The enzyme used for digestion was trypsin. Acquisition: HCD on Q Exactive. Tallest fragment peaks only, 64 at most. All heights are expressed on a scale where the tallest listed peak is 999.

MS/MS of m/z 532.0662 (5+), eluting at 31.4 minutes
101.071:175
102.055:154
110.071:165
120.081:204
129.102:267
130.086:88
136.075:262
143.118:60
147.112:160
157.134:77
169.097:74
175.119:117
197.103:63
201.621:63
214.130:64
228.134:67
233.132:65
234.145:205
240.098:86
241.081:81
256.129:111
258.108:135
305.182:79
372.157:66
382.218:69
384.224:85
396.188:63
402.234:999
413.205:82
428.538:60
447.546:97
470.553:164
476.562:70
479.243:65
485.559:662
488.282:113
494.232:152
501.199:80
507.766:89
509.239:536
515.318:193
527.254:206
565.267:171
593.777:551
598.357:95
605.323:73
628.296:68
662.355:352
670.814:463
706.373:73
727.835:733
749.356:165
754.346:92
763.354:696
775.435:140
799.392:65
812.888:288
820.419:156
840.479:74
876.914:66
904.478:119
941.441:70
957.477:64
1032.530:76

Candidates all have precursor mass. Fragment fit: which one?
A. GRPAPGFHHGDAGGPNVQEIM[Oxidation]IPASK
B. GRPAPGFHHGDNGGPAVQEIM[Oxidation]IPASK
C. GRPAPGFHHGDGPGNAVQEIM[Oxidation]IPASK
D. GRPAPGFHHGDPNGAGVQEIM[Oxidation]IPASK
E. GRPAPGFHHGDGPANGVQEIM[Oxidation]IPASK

C fits best. Number of matched b and y ions: 21 for A, 23 for B, 28 for C, 23 for D and 24 for E.

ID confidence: high, 99%
Fragment ions: Q immonium at 101.071 | E immonium at 102.055 | H immonium at 110.071 | F immonium at 120.081 | y(1)-H2O+ at 129.102 | y(1)-NH3+ at 130.086 | y(1)+ at 147.112 | internal PA at 169.097 | b(2)-NH3+ at 197.103 | y(4)++ at 201.621 | b(2)+ at 214.130 | internal VQ at 228.134 | y(2)+ at 234.145 | internal QE-H2O at 240.098 | internal PAS at 256.129 | internal QE at 258.108 | y(3)+ at 305.182 | b(4)+ at 382.218 | y(4)-H2O+ at 384.224 | b(12)+++ at 396.188 | y(4)+ at 402.234 | b(13)+++ at 428.538 | b(14)+++ at 447.546 | b(9)++ at 479.243 | b(15)+++ at 485.559 | y(9)-H2O++ at 507.766 | b(16)+++ at 509.239 | y(5)+ at 515.318 | b(11)++ at 565.267 | b(12)++ at 593.777 | y(6)-CH4SO+ at 598.357 | y(6)+ at 662.355 | b(14)++ at 670.814 | b(15)++ at 727.835 | b(16)-H2O++ at 754.346 | b(16)++ at 763.354 | y(7)+ at 775.435 | b(17)++ at 812.888 | b(8)+ at 820.419 | y(8)-CH4SO+ at 840.479 | b(18)++ at 876.914 | y(8)+ at 904.478 | b(19)++ at 941.441 | b(9)+ at 957.477 | y(9)+ at 1032.530